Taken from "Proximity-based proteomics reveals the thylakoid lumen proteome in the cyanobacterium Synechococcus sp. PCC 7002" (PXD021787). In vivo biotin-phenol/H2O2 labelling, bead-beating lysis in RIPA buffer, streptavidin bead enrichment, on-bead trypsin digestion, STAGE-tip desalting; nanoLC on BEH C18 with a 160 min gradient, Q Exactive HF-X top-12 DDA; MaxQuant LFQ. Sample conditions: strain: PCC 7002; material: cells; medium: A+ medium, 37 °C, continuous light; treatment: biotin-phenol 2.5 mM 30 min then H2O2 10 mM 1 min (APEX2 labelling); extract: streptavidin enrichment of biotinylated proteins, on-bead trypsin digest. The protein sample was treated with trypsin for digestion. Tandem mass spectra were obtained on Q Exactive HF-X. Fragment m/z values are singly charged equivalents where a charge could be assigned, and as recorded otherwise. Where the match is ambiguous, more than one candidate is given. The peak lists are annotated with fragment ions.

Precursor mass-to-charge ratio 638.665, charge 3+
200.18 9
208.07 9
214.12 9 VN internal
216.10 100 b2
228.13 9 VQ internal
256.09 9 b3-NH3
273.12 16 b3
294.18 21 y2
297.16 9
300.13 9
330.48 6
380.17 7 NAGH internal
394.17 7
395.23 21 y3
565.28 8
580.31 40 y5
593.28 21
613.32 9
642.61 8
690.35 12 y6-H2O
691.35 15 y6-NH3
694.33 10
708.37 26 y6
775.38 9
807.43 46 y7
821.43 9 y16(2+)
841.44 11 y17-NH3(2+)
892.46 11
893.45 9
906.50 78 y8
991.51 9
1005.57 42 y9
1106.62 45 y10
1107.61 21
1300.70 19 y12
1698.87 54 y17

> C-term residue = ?
K, that is, lysine.

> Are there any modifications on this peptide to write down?
No reportable modification.

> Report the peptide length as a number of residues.
Residue count: 19.

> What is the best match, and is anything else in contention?
#1 SQGGVNAGHTVVVQGQTFK, very strong, 99%

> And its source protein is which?
Adenylosuccinate synthetase (purA, B1XIL5, Picosynechococcus sp.), residues 33 to 51.

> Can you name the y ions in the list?
y2, y3, y5, y6, y7, y8, y9, y10, y12, y16 and y17.